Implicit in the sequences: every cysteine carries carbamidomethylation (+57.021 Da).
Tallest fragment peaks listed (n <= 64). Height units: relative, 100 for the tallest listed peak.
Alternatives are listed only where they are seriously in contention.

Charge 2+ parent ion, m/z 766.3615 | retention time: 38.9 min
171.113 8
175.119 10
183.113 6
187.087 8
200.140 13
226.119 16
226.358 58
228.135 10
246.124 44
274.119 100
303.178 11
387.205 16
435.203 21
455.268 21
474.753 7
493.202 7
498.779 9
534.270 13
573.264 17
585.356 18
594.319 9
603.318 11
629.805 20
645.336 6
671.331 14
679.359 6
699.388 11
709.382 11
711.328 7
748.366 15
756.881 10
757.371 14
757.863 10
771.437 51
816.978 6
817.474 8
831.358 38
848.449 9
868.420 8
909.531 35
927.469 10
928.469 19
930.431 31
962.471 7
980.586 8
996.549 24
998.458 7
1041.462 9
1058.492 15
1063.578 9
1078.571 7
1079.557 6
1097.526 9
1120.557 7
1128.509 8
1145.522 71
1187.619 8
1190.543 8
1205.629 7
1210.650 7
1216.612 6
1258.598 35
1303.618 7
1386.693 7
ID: SWLSQVCHVCQK
Reliability: almost certain
Mods: only the fixed ones | Error: +0.8 ppm | Matched intensity: 48% | Backbone bonds with an ion: 8 of 11 | Protein match: Kinase suppressor of Ras 1 (KSR1, Q8IVT5) | Species: Homo sapiens | Neutral mass: 1530.708 Da
Peak identities: QV-CO internal at 200.14, QV internal at 228.14, a2 at 246.12, b2 at 274.12, b3 at 387.21, y3 at 435.20, y4 at 534.27, y9^2+ at 573.26, y10^2+ at 629.81, y5 at 671.33, prec-H2O^2+ at 757.37, y6 at 831.36, y7 at 930.43, b8 at 998.46, y8-NH3 at 1041.46, y8 at 1058.49, b9 at 1097.53, y9-NH3 at 1128.51, y9 at 1145.52, y10 at 1258.60

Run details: The specimen is from Homo sapiens. The protein sample was treated with trypsin for digestion. The peptide ions were fragmented by HCD; the mass spectrometer was Orbitrap Exploris 480.